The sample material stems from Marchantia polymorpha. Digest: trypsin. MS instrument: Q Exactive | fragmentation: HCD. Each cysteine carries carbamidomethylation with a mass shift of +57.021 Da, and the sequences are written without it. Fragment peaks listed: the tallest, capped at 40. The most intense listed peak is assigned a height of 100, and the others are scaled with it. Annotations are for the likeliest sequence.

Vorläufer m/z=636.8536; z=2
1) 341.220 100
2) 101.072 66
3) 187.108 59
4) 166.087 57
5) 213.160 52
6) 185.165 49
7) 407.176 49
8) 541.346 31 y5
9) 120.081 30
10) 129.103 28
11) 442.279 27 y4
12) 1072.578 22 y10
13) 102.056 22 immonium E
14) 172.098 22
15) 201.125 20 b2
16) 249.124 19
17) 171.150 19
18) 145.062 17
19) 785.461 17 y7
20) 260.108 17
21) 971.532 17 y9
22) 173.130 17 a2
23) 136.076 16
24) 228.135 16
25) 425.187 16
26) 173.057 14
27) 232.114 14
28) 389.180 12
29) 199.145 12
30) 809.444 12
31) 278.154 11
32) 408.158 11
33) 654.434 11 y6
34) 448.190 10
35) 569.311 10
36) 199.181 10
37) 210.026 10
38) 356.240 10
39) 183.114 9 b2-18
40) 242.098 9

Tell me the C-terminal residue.
R, arginine.

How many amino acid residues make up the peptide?
Number of residues: 12.

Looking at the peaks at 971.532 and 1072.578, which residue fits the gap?
Observed 101.046, residue mass 101.048, matched to threonine (T).

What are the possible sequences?
VTTGEMIVGPLR
How sure: high

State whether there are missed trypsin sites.
It has none.

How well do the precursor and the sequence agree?
By calculation the m/z is 636.8527, which means an error of +1.5 ppm.